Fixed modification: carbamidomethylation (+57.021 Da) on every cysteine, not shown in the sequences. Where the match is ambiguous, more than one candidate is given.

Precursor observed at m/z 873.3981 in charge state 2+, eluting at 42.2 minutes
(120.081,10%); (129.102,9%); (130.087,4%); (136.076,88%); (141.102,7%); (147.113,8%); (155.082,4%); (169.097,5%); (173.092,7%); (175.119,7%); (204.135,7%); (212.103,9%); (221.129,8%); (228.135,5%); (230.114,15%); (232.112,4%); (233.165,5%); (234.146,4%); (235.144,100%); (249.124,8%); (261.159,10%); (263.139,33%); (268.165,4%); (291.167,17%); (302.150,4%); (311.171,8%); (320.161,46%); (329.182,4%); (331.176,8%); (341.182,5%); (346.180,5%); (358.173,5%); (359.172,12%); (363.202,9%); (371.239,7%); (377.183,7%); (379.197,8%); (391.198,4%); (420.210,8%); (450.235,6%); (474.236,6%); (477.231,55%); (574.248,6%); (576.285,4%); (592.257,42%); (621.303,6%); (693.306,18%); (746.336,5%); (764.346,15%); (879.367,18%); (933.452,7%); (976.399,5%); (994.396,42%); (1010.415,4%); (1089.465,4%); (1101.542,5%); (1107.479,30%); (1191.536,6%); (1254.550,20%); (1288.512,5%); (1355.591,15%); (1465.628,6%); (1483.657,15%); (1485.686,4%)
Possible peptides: {"YVGATFIDDATN[+0.9840]GEGSK": "secure, 99%"}
Formula: C75H112N18O30
Theoretical neutral mass: 1744.7792 Da
Error: +1.4 ppm
Explained intensity: 83%
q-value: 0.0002
Observed mass: 1744.782 Da
Stretches of unproven order: Y1-V2
Assigned peaks:
  147.113 y1
  234.146 y2
  291.167 y3
  420.210 y4
  477.231 y5
  592.257 y6
  693.306 y7
  764.346 y8
  879.367 y9
  994.396 y10
  1107.479 y11
  1254.550 y12
  1355.591 y13
  1483.657 y15
  263.139 b2
  320.161 b3
  391.198 b4
  129.102 y1-H2O
  130.087 y1-NH3
  574.248 y6-H2O
  746.336 y8-H2O
  1089.465 y11-H2O
  302.150 b3-H2O
  474.236 b5-H2O
  621.303 b6-H2O
  235.144 a2
  363.202 a4
  155.082 internal-AT-H2O
  173.092 internal-AT
  212.103 internal-GAT-H2O
  221.129 internal-TF-CO
  228.135 internal-VGA
  230.114 internal-GAT
  233.165 internal-FI-CO
  249.124 internal-TF
  261.159 internal-FI
  329.182 internal-VGAT
  377.183 internal-GATF
  120.081 imm. F
  136.076 imm. Y

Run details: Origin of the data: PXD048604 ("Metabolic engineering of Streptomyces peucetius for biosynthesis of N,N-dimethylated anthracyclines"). The sample is from Streptomyces peucetius subsp. caesius. The protein sample was treated with trypsin for digestion. Which instrument and fragmentation? Q Exactive HF and HCD.